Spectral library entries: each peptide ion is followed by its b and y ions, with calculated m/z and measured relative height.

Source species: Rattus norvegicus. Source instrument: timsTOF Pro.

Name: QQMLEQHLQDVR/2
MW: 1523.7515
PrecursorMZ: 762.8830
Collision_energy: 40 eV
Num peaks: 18
257.124 39 b2
274.187 44 y2
388.165 20 b3
389.214 39 y3
501.249 33 b4
517.273 43 y4
630.292 31 b5
630.357 87 y5
758.350 15 b6
767.416 100 y6
895.409 73 b7
895.474 51 y7
1008.493 13 b8
1024.517 59 y8
1137.601 5 y9
1251.579 32 b10
1268.642 41 y10
1350.647 12 b11

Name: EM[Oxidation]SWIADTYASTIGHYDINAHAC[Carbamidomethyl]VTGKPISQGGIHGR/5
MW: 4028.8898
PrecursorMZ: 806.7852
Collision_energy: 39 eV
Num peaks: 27
232.140 60 y2
277.085 41 b2
364.117 58 b3
369.199 46 y3
511.281 57 y10^2
539.305 47 y5
550.197 74 b4
596.326 37 y6
654.363 56 y13^2
663.281 37 b5
724.385 6 y7
783.912 100 y15^2
811.417 53 y8
819.431 19 y16^2
849.345 22 b7
924.501 13 y9
950.392 30 b8
1021.554 40 y10
1037.042 32 y20^2
1094.556 29 y21^2
1176.087 31 y22^2
1206.670 6 y12
1244.617 19 y23^2
1273.127 41 y24^2
1307.718 51 y13
1380.193 56 y26^2
1406.786 6 y14

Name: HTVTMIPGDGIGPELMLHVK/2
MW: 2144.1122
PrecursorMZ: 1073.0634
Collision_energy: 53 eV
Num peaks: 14
338.182 54 b3
383.240 59 y3
439.230 32 b4
570.270 25 b5
627.365 30 y5
683.354 100 b6
740.449 65 y6
869.491 29 y7
952.456 44 b9
1023.566 49 y9
1179.583 27 b12
1193.671 48 y11
1365.719 28 y13
1462.772 32 y14

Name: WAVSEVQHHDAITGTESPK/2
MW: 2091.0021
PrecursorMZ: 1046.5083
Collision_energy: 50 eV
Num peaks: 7
573.267 53 b5
719.357 100 y7
832.441 9 y8
903.478 44 y9
1155.564 40 y11
1189.538 20 b10
1292.623 9 y12

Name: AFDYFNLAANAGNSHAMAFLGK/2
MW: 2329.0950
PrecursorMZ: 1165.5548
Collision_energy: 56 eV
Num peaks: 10
464.287 91 y4
497.203 38 b4
535.324 66 y5
644.271 29 b5
871.398 70 b7
874.460 79 y8
942.436 43 b8
961.492 58 y9
1317.637 100 y13
1388.674 71 y14

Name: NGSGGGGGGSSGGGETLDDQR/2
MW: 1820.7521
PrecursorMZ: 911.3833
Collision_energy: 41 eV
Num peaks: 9
688.265 96 b10
775.297 60 b11
876.406 59 y7
889.339 60 b13
933.427 45 y8
946.361 53 b14
990.449 100 y9
1047.470 33 y10
1134.502 59 y11

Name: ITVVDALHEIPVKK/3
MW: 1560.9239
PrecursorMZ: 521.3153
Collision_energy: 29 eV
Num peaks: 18
275.208 56 y2
374.276 4 y3
425.761 33 y7^2
471.329 59 y4
482.303 21 y8^2
517.821 47 y9^2
575.335 80 y10^2
599.340 17 b6
624.869 80 y11^2
674.403 100 y12^2
708.417 20 b13^2
713.456 32 y6
724.927 49 y13^2
850.515 50 y7
963.599 18 y8
978.525 37 b9
1091.609 24 b10
1149.663 30 y10

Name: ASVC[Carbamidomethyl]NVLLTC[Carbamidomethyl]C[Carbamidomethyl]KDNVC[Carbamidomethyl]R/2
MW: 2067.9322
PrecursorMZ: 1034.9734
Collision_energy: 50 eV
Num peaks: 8
418.175 28 b4
532.218 48 b5
548.261 60 y4
663.288 100 y5
791.383 55 y6
1111.444 11 y8
1212.492 64 y9
1325.576 10 y10

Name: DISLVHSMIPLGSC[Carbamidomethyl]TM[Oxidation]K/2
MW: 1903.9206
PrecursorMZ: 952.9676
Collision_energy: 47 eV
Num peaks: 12
395.196 65 y3
429.234 67 b4
642.259 42 y5
665.362 72 b6
699.280 100 y6
812.364 56 y7
883.434 75 b8
909.417 47 y8
996.518 21 b9
1022.501 42 y9
1240.573 48 y11
1377.632 22 y12